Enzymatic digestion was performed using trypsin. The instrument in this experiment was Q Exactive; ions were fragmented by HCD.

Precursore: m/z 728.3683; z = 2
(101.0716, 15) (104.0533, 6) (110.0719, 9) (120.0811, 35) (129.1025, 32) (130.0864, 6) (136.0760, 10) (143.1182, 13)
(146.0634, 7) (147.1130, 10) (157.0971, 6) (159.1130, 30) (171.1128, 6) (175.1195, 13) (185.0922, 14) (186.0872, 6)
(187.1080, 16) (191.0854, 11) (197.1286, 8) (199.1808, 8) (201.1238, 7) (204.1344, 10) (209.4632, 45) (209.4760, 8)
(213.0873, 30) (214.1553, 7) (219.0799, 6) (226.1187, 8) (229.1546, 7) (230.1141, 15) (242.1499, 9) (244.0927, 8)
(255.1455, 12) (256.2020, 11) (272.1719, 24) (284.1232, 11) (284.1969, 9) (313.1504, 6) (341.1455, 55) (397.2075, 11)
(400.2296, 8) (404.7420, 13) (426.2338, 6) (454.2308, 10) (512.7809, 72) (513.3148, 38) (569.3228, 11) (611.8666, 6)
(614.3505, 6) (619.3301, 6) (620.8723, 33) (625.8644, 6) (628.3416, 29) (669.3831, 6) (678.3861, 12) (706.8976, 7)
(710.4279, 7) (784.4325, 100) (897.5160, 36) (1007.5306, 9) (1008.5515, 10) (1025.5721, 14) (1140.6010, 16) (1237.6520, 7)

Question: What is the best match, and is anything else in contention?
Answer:
1. MSPDQLGVDLQPR - 99%

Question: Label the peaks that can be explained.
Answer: 784.4325 y_7 | 341.1455 int PDQ | 513.3148 y_4 | 897.5160 y_8 | 628.3416 y_5 | 272.1719 y_2 | 1140.6010 y_10 | 101.0716 Q immonium | 1025.5721 y_9 | 175.1195 y_1 | 255.1455 y_2-NH3 | 191.0854 a_2 | 1008.5515 y_9-NH3 | 454.2308 int PDQL | 400.2296 y_3 | 1237.6520 y_11 | 104.0533 M immonium | 619.3301 y_11²⁺ | 219.0799 b_2

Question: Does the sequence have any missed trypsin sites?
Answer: No.